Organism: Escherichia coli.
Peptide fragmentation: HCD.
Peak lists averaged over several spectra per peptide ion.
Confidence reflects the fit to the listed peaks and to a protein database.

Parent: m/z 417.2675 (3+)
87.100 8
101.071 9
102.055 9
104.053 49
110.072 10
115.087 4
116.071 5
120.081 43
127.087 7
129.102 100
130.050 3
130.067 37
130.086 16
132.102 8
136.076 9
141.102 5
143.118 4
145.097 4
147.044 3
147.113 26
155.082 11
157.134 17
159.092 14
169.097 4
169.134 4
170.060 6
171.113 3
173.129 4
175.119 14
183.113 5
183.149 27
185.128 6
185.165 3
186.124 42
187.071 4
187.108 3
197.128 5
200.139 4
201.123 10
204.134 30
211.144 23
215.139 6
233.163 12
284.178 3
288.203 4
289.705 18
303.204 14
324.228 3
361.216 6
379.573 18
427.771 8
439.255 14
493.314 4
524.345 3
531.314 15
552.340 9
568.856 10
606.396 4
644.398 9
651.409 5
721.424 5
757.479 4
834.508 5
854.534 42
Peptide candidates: {"LPGKPLLDIVGK": "99%"}
Modifications: none
Monoisotopic mass: 1248.7806 Da
Explained intensity: 52%
Backbone bonds with an ion: 10 of 11
Order not fixed by the main ion series: G3-K4
Peak annotations: y1-H2O = 129.102, y1-NH3 = 130.086, y1 = 147.113, a2 = 183.149, y2-H2O = 186.124, y2-NH3 = 187.108, y2 = 204.134, b2 = 211.144, y3 = 303.204, int(PLL) = 324.228, y11³⁺ = 379.573, y8²⁺ = 427.771, int(PLLD) = 439.255, b5 = 493.314, y5 = 531.314, b11²⁺ = 552.340, y11²⁺ = 568.856, b6 = 606.396, y6 = 644.398, int(PLLDIV) = 651.409, y7 = 757.479, b8 = 834.508, y8 = 854.534